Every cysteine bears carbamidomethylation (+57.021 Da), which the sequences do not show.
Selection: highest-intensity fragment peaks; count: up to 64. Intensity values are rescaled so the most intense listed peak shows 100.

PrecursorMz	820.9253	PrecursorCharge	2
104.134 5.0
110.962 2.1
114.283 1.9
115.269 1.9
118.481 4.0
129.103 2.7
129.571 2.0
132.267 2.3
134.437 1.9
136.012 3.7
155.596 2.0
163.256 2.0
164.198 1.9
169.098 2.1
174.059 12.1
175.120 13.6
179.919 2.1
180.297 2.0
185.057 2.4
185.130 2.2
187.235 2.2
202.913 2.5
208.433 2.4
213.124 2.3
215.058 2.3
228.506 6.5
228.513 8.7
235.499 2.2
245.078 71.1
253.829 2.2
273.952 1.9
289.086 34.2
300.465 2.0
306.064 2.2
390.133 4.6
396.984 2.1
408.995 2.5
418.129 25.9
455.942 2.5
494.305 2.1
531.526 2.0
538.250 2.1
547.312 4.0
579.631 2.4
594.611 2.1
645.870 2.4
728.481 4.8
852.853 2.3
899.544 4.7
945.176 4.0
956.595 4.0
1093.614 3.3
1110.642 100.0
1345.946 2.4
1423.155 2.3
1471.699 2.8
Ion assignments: 175.120 [y1] | 728.481 [y7] | 899.544 [y9] | 1110.642 [y11] | 174.059 [b1] | 289.086 [b2] | 418.129 [b3] | 1093.614 [y11-17] | 547.312 [y11-17^2] | 390.133 [a3] | 185.130 [AL internal] | 245.078 [DE internal]
Shortlist:
- [Acetyl]-MDELPNGNGAALLKR - 0.99
Modified residues: acetylation on the N-terminus
Molecular formula: C69H117N21O23S
Theoretical neutral mass: 1639.8352 Da
Matched intensity: 71%
Bonds covered: 7 of 14
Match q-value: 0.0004
Protein match: Ribosomal oxygenase 1 (Riox1, Q9JJF3)
Position in protein: 1-15
Taxon: Mus musculus
Measured neutral mass: 1639.836 Da

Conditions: This sample is of Mus musculus origin. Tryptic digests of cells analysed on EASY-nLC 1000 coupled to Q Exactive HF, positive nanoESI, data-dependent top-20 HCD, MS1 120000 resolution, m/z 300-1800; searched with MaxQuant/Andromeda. Digestion of the proteins employed trypsin. Tandem mass spectra were obtained on Q Exactive HF. Processing: isotope clusters collapsed and converted to charge 1; other peaks left as measured.